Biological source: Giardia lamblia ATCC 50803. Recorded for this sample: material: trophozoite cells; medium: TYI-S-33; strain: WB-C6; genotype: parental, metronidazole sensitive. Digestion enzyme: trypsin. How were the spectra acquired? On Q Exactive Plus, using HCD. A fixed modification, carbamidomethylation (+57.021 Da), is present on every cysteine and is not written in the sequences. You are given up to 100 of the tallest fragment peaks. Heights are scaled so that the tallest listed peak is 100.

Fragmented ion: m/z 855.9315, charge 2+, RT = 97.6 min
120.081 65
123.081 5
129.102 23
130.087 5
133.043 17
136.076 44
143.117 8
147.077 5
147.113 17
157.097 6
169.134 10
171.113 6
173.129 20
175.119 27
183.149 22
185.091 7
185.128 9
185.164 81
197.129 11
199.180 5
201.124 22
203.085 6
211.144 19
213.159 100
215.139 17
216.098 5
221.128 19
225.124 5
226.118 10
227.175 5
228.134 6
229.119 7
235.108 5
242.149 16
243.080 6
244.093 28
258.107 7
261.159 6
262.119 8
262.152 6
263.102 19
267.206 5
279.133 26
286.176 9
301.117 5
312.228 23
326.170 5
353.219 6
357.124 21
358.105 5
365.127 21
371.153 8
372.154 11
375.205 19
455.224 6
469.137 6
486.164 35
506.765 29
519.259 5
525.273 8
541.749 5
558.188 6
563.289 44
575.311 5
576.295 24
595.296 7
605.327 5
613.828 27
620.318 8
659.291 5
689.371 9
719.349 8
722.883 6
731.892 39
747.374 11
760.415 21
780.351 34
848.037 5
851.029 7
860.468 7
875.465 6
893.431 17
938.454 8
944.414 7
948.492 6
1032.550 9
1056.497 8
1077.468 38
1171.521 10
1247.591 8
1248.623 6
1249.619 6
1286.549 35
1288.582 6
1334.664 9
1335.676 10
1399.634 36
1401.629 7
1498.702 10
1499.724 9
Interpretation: LVVLDDYICSGMGLR (confident)
Mods: only the fixed ones; Elemental formula: C74H123N19O23S2; Calculated monoisotopic mass: 1709.8481 Da; Precursor error: +0.2 ppm; Backbone bonds with an ion: 9 of 14; Species: Giardia intestinalis; Order taken from the database: L1-V2, S10-L14
Explained peaks: 175.119 = y1, 620.318 = y6, 780.351 = y7, 893.431 = y8, 1056.497 = y9, 1171.521 = y10, 1286.549 = y11, 1399.634 = y12, 1498.702 = y13, 213.159 = b2, 312.228 = b3, 185.164 = a2, 133.043 = immonium C(cam), 136.076 = immonium Y